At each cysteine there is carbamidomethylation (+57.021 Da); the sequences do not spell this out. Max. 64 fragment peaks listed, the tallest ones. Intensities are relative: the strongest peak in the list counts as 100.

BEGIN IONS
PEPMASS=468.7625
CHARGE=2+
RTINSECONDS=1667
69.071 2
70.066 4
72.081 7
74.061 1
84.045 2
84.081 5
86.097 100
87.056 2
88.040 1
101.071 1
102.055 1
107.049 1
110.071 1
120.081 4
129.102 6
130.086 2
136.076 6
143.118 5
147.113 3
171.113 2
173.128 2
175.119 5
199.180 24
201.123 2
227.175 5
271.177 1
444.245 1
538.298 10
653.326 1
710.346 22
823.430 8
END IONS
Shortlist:
1) ILGDYSIR [99%]
Chemical formula: C42H69N11O13
Monoisotopic mass: 935.5076 Da
Precursor mass error: +3.0 ppm
Matched intensity: 81%
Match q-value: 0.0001
Protein: Aspartate-semialdehyde dehydrogenase (asd, A3DE16)
Precursor neutral mass: 935.510 Da
Order taken from the database: Y5-I7
Ion assignments:
| m/z | ion |
|---|---|
| 86.097 | immonium L/I |
| 88.040 | immonium D |
| 136.076 | immonium Y |
| 143.118 | LG-CO internal |
| 171.113 | LG internal |
| 173.128 | SI-CO internal |
| 175.119 | y1 |
| 199.180 | a2 |
| 201.123 | SI internal |
| 227.175 | b2 |
| 271.177 | y2-NH3 |
| 538.298 | y4 |
| 653.326 | y5 |
| 710.346 | y6 |
| 823.430 | y7 |

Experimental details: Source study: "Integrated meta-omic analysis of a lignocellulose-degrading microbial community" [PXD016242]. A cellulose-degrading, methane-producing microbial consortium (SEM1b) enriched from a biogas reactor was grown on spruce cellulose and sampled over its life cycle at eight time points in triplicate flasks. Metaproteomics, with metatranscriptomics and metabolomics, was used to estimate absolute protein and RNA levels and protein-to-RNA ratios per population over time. Enzyme used for proteolysis: trypsin. Precursors were fragmented using HCD; instrument: Q Exactive.